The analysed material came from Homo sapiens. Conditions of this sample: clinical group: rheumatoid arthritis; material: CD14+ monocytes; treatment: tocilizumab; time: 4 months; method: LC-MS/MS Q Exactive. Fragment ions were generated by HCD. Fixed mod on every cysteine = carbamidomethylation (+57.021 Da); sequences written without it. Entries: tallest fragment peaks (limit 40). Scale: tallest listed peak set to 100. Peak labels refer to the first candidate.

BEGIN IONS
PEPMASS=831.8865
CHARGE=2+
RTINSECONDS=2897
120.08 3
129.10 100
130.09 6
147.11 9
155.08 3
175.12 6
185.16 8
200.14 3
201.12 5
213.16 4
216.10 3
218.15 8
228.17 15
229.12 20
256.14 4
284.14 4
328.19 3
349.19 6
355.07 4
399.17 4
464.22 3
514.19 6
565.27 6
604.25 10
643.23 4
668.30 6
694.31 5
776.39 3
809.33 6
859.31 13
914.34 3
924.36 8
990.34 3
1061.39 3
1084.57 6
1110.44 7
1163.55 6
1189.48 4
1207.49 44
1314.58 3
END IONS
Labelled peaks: y1-H2O 129.10 | y1-NH3 130.09 | y1 147.11 | y2-H2O 200.14 | a2 201.12 | y2 218.15 | internal VK 228.17 | b2 229.12 | internal PW-CO 256.14 | internal PW 284.14 | b3 328.19 | y3 349.19 | internal PWD 399.17 | y4 464.22 | internal PWDD 514.19 | y5 565.27 | y10^2+ 604.25 | internal PWDDE 643.23 | y11^2+ 668.30 | y6 694.31 | y7 809.33 | y8 924.36 | y9 1110.44 | y10-H2O 1189.48 | y10 1207.49 | b11 1314.58
Ranking:
- LDVKPWDDETDMAK, probability 0.99
Modified residues: none; Formula: C72H111N17O26S; Intensity explained: 82%; Protein match: Elongation factor 1-beta (EEF1B2, P24534); Location: 144-157; Measured neutral mass: 1661.758 Da; Residues the ladder does not order: L1-D2